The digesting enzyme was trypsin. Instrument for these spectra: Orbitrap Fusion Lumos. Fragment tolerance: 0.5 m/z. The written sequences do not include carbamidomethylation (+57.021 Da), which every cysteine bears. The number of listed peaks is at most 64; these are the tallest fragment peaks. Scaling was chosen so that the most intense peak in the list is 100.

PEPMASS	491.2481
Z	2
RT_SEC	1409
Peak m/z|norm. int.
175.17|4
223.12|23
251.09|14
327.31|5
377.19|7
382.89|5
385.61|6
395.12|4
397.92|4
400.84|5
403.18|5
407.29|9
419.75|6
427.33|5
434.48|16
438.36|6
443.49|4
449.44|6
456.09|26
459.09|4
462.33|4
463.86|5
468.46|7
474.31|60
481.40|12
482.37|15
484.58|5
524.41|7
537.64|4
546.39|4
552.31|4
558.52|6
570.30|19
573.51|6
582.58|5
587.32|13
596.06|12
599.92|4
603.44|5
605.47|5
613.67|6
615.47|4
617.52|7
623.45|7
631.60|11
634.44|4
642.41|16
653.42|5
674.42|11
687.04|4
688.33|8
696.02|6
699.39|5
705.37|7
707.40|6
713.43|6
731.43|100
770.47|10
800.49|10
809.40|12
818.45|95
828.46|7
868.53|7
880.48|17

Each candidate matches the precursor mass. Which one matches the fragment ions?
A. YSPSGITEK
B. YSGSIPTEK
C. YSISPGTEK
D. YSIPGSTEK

B
The matched b and y ions number 6 for A, 9 for B, 6 for C and 6 for D.

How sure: 99%
Peak identities: y4 (474.31), y5 (587.32), y6 (674.42), y7 (731.43), y8 (818.45), b2 (251.09), b4 (395.12), y5-NH3 (570.30), y7-H2O (713.43), y8-H2O (800.49), b7-H2O (688.33), a2 (223.12), p-H2O++ (482.37)